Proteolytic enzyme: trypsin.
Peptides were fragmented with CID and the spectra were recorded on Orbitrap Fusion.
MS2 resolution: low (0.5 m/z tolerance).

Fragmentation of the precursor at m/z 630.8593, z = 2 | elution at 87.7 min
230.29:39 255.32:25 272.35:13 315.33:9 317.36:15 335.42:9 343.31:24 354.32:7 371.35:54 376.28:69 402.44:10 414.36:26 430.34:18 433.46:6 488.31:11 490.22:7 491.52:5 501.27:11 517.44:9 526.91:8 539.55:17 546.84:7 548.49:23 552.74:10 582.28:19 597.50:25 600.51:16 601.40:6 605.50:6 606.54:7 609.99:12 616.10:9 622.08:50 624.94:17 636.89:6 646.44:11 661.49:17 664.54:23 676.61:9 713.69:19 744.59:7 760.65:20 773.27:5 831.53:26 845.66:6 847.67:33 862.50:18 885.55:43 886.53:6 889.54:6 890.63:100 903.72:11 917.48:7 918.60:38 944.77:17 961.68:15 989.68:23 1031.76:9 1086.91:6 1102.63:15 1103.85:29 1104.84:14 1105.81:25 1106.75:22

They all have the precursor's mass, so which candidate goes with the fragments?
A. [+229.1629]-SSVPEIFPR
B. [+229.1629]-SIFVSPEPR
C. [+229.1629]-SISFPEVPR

[+229.1629]-SISFPEVPR, listed as C.

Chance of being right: 99%
Ion assignments:
272.35	y2
317.36	b1
354.32	y3-NH3
371.35	y3
402.44	a2
430.34	b2
517.44	b3
597.50	y5
622.08	precursor-H2O²⁺
646.44	b4-H2O
664.54	b4
744.59	y6
831.53	y7
890.63	b6
944.77	y8
961.68	a7
989.68	b7
1086.91	b8